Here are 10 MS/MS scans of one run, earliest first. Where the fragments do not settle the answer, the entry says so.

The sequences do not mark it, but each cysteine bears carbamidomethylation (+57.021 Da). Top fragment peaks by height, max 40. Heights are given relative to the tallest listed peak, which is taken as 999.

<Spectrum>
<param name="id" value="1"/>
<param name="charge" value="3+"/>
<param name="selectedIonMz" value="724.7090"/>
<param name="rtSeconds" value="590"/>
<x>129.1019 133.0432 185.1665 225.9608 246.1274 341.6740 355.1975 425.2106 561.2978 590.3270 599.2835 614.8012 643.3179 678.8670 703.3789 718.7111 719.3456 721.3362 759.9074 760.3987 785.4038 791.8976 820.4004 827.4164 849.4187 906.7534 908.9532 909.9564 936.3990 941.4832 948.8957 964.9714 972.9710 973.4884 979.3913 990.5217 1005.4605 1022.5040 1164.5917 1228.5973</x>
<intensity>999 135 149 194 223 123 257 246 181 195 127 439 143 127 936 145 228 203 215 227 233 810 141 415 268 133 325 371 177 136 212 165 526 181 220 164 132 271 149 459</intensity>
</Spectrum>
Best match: KVQYAPEKPGPQPM(ox)VETTR
Probability correct: 0.90
Bond coverage: 7 of 18
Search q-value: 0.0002
Precursor neutral mass: 2171.105 Da
Ion assignments:
- 355.1975: int(PEK)
- 425.2106: y7(2+)
- 590.3270: b5
- 614.8012: y11(2+)
- 703.3789: precursor-CH4SO(3+)
- 718.7111: precursor-H2O(3+)
- 791.8976: y14(2+)
- 827.4164: y15(2+)
- 849.4187: y7
- 908.9532: y16(2+)
- 972.9710: y17(2+)
- 1022.5040: y18(2+)
- 1164.5917: y11-CH4SO
- 1228.5973: y11

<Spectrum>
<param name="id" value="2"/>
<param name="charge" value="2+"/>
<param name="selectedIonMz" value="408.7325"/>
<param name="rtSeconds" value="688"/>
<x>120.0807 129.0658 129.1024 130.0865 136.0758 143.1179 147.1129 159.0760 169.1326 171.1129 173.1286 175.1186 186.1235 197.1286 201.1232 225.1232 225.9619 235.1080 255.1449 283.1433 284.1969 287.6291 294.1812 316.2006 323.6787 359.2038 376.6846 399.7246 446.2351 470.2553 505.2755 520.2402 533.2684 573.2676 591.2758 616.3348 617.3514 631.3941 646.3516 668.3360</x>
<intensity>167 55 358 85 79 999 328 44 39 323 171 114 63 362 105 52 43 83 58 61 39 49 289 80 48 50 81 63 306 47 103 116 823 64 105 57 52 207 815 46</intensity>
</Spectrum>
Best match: GILSSSPR
Probability correct: 0.99
Bond coverage: 5 of 7
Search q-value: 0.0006
Species: Scophthalmus maximus
Precursor neutral mass: 815.450 Da
Ion assignments:
- 143.1179: a2
- 171.1129: b2
- 173.1286: int(LS-CO)
- 175.1186: y1
- 201.1232: int(LS)
- 255.1449: y2-NH3
- 284.1969: b3
- 323.6787: y6(2+)
- 359.2038: y3
- 399.7246: precursor-H2O(2+)
- 446.2351: y4
- 533.2684: y5
- 646.3516: y6

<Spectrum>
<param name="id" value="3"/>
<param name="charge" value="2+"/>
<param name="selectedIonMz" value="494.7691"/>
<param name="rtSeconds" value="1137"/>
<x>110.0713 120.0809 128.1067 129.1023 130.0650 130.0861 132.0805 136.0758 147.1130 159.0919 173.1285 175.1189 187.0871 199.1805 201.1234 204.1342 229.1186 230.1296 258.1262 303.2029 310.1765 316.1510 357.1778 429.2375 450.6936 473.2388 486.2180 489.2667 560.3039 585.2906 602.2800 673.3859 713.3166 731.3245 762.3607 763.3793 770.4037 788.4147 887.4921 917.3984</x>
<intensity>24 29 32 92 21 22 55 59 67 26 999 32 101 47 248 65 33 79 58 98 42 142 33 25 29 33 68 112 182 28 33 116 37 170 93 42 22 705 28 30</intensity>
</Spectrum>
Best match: TVDLAGEVGK
Probability correct: 0.99
Bond coverage: 8 of 9
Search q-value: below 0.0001
Precursor neutral mass: 987.524 Da
Ion assignments:
- 129.1023: y1-H2O
- 130.0861: y1-NH3
- 147.1130: y1
- 173.1285: a2
- 201.1234: b2
- 204.1342: y2
- 229.1186: int(DL)
- 303.2029: y3
- 316.1510: b3
- 357.1778: int(DLAG)
- 429.2375: b4
- 489.2667: y5
- 560.3039: y6
- 673.3859: y7
- 770.4037: y8-H2O
- 788.4147: y8
- 887.4921: y9
Probable second peptide in the scan: AWEEYYK (2+), giving b2 258.1262, y2 310.1765, y3 473.2388, y4 602.2800, y5 731.3245, y6 917.3984

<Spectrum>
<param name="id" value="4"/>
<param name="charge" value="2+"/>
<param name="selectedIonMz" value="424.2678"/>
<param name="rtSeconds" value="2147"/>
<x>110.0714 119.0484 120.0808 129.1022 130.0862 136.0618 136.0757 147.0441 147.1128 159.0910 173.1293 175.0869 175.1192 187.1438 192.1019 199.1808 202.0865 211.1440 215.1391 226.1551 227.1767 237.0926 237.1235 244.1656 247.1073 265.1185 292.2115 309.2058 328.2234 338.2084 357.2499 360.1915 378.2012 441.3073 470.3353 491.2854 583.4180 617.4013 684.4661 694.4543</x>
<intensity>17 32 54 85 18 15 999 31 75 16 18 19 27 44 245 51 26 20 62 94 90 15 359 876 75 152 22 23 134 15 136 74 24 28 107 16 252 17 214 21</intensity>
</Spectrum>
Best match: YTIIIPK
Probability correct: 0.99
Bond coverage: 6 of 6
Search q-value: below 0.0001
Precursor neutral mass: 846.521 Da
Ion assignments:
- 129.1022: y1-H2O
- 130.0862: y1-NH3
- 136.0757: imm Y
- 147.1128: y1
- 187.1438: int(TI-CO)
- 199.1808: int(II-CO)
- 211.1440: int(IP)
- 215.1391: int(TI)
- 226.1551: y2-H2O
- 227.1767: int(II)
- 237.1235: a2
- 244.1656: y2
- 247.1073: b2-H2O
- 265.1185: b2
- 292.2115: y5(2+)
- 328.2234: int(TII)
- 357.2499: y3
- 360.1915: b3-H2O
- 378.2012: b3
- 441.3073: int(TIII)
- 470.3353: y4
- 491.2854: b4
- 583.4180: y5
- 684.4661: y6

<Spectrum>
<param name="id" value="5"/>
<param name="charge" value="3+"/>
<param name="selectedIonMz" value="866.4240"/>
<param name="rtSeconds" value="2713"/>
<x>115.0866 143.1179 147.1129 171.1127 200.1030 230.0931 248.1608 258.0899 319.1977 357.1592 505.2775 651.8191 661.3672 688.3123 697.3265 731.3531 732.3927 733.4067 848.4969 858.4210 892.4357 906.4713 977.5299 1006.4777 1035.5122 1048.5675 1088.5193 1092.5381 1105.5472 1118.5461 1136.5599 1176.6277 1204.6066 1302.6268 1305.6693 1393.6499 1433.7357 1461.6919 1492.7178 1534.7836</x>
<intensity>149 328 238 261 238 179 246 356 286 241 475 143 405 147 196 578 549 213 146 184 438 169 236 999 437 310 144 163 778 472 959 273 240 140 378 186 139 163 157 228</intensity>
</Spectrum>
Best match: AVETPHGTIETPCVVNCAGVWATK
Probability correct: 0.99
Bond coverage: 13 of 23
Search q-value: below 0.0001
Precursor neutral mass: 2596.250 Da
Ion assignments:
- 143.1179: a2
- 147.1129: y1
- 171.1127: b2
- 248.1608: y2
- 258.0899: int(PC)
- 319.1977: y3
- 357.1592: int(PCV)
- 505.2775: y4
- 661.3672: y6
- 697.3265: b13(2+)
- 731.3531: y13(2+)
- 892.4357: y8
- 906.4713: b9
- 1006.4777: y9
- 1035.5122: b10
- 1088.5193: y10-NH3
- 1105.5472: y10
- 1118.5461: b11-H2O
- 1136.5599: b11
- 1204.6066: y11
- 1393.6499: b13
- 1461.6919: y13
- 1492.7178: b14

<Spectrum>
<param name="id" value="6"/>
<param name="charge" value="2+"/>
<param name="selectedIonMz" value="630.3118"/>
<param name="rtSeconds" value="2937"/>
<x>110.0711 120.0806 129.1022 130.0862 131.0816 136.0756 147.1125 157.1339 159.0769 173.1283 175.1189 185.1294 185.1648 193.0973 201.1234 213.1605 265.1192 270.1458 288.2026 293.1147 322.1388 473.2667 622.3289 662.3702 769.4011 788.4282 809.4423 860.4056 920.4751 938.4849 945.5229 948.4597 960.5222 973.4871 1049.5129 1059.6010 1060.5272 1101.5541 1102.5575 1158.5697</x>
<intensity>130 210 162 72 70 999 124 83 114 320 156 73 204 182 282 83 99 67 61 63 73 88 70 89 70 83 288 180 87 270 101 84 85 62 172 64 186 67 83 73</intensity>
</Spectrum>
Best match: TGYEFDLSSLK
Probability correct: 0.99
Bond coverage: 6 of 10
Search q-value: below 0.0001
Precursor neutral mass: 1258.609 Da
Ion assignments:
- 120.0806: imm F
- 129.1022: y1-H2O
- 130.0862: y1-NH3
- 131.0816: a2
- 136.0756: imm Y
- 147.1125: y1
- 159.0769: b2
- 173.1283: int(LS-CO)
- 201.1234: int(LS)
- 265.1192: int(YE-CO)
- 293.1147: int(YE)
- 322.1388: b3
- 662.3702: y6
- 809.4423: y7
- 920.4751: y8-H2O
- 938.4849: y8
- 1101.5541: y9
- 1102.5575: y9 13C
- 1158.5697: y10

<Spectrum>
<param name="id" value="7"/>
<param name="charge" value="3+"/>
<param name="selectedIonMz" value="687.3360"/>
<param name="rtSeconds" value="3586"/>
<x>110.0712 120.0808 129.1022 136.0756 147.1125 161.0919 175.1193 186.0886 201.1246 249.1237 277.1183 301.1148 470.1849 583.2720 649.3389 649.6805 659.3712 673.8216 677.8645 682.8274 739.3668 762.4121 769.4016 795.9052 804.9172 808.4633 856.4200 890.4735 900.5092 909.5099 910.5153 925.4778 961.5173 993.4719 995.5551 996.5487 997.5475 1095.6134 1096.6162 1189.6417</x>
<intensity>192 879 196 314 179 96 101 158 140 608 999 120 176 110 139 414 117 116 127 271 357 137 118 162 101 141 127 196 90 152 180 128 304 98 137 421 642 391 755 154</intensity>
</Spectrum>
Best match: (pyro)-QTEQLIEEIHGLTDDAHK
Probability correct: 0.90
Bond coverage: 6 of 17
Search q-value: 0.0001
Species: Scophthalmus maximus
Precursor neutral mass: 2058.986 Da
Ion assignments:
- 110.0712: imm H
- 129.1022: y1-H2O
- 147.1125: y1
- 470.1849: b4
- 583.2720: b5
- 673.8216: y12-H2O(2+)
- 682.8274: y12(2+)
- 739.3668: y13(2+)
- 795.9052: y14(2+)
- 856.4200: y8
- 993.4719: y9

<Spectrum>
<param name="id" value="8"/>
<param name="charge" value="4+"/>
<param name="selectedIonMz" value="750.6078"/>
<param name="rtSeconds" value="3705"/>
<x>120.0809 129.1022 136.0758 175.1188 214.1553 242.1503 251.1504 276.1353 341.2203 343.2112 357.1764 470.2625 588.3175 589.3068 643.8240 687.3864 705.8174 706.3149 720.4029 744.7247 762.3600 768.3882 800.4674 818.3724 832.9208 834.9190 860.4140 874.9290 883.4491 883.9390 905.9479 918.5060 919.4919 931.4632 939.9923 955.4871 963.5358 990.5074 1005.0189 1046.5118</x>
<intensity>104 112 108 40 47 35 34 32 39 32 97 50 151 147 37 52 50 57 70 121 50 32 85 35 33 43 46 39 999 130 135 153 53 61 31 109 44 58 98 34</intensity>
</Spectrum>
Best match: TKPISYLFDM(ox)TYLSNYWGCDGKPAR
Probability correct: 0.60
Precursor neutral mass: 2998.402 Da
Ion assignments:
- 120.0809: imm F
- 136.0758: imm Y
- 175.1188: y1
- 343.2112: y3
- 705.8174: y12(2+)
- 706.3149: y12(2+) 13C
- 762.3600: y13(2+)
- 860.4140: y8

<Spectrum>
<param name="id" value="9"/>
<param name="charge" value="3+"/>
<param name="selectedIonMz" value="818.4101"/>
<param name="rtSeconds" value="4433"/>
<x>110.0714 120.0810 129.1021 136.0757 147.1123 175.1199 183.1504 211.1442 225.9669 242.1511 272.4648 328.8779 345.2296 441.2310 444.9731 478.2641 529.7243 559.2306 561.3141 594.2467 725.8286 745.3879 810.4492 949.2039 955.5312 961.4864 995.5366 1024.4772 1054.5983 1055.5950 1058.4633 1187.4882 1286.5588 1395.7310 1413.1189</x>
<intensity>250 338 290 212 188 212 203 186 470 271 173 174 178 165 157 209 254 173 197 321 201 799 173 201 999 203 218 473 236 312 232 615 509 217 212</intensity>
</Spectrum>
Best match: TFHEEEGLDEVIVPLPSWDLK
Probability correct: 0.90
Bond coverage: 8 of 20
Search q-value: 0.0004
Precursor neutral mass: 2452.208 Da
Ion assignments:
- 110.0714: imm H
- 120.0810: imm F
- 129.1021: y1-H2O
- 147.1123: y1
- 183.1504: int(PL-CO)
- 211.1442: int(PL)
- 478.2641: y8(2+)
- 529.7243: b9(2+)
- 561.3141: y4
- 594.2467: b10(2+)
- 745.3879: y6
- 955.5312: y8
- 961.4864: y17-NH3(2+)
- 1054.5983: y9
- 1055.5950: y9 13C
- 1058.4633: b9
- 1187.4882: b10
- 1286.5588: b11

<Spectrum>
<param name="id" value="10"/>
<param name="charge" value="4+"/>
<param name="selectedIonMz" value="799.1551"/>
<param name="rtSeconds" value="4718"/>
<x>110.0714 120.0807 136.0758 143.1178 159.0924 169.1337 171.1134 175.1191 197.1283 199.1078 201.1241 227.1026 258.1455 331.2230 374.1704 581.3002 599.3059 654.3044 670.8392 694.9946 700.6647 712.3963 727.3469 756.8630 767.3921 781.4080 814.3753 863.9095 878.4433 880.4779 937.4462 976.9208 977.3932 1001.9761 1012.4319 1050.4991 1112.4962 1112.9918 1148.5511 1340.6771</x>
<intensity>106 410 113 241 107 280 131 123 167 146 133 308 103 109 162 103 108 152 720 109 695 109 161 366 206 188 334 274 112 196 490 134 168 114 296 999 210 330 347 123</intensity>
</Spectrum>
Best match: EQVELISVPVPEFVDGDPADIVHDFDRR
Probability correct: 0.90
Bond coverage: 12 of 27
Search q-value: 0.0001
Precursor neutral mass: 3192.591 Da
Ion assignments:
- 110.0714: imm H
- 120.0807: imm F
- 169.1337: int(VP-CO)
- 175.1191: y1
- 197.1283: int(VP)
- 199.1078: int(PE-CO)
- 201.1241: int(IS)
- 227.1026: int(PE)
- 331.2230: y2
- 374.1704: int(PEF)
- 581.3002: b5-H2O
- 599.3059: b5
- 670.8392: y11(2+)
- 700.6647: y18(3+)
- 712.3963: b6
- 756.8630: y13(2+)
- 781.4080: b7-H2O
- 814.3753: y14(2+)
- 863.9095: y15(2+)
- 880.4779: b8-H2O
- 937.4462: y16(2+)
- 1001.9761: y17(2+)
- 1050.4991: y18(2+)
- 1148.5511: y20(2+)
- 1340.6771: y11

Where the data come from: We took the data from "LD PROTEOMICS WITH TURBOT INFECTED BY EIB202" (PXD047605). The specimen is from Scophthalmus maximus. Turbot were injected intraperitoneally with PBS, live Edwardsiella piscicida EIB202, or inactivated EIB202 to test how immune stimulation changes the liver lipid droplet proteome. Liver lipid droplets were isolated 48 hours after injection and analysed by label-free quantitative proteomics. Recorded for this sample: material: liver lipid droplets; time: 48 hours post-injection; treatment: PBS injection (control). Cleavage enzyme: trypsin. The mass spectrometer used was Q Exactive HF, with HCD as the fragmentation method.